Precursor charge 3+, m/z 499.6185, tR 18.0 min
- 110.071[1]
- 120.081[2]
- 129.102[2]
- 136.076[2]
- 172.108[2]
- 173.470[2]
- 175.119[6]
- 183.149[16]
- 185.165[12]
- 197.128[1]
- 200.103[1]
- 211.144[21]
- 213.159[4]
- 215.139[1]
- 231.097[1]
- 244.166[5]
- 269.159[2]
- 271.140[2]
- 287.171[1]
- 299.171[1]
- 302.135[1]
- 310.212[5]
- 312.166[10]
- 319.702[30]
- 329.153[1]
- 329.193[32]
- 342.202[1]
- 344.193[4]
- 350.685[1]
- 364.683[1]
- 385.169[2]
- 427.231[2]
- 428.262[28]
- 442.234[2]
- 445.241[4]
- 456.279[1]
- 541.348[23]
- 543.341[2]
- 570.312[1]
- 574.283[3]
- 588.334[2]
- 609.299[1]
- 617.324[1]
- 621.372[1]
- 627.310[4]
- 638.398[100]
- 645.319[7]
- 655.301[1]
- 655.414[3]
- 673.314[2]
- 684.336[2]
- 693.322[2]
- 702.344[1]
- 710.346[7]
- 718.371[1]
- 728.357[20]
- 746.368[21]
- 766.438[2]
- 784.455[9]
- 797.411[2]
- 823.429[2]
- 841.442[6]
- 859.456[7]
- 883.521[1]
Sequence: TK[+114.0429]TEATIPLVPGR
Certainty: very strong
Close rivals: none close
Theoretical neutral mass: 1495.8358 Da
Matched intensity: 84%
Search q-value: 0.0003
Protein: NEDD4 family-interacting protein 1 (Ndfip1, Q8R0W6)
Protein positions: 82-94
Taxon: Mus musculus
Observed mass: 1495.834 Da
Residues whose order the peaks leave open: T1-K2, P11-G12
Peak labels: 175.12 [y1], 183.15 [int. IP-CO], 185.17 [int. LV-CO], 197.13 [int. VP], 211.14 [int. IP], 213.16 [int. LV], 215.14 [int. TI], 231.10 [int. TE], 302.14 [int. TEA], 310.21 [int. PLV], 312.17 [y3-NH3], 319.70 [y6^2], 329.19 [y3], 344.19 [b2], 364.68 [b6-H2O^2], 427.23 [b3-H2O], 428.26 [y4], 445.24 [b3], 541.35 [y5], 574.28 [b4], 617.32 [a5], 621.37 [y6-NH3], 627.31 [b5-H2O], 638.40 [y6], 645.32 [b5], 718.37 [a6], 728.36 [b6-H2O], 746.37 [b6], 841.44 [b7-H2O], 859.46 [b7]

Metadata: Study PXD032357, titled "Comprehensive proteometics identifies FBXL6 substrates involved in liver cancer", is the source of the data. The origin of the sample is Mus musculus. Sample conditions: material: liver tissue; health: tumour-adjacent tissue. The enzyme used for digestion was trypsin. The instrument in this experiment was Orbitrap Fusion; ions were fragmented by HCD.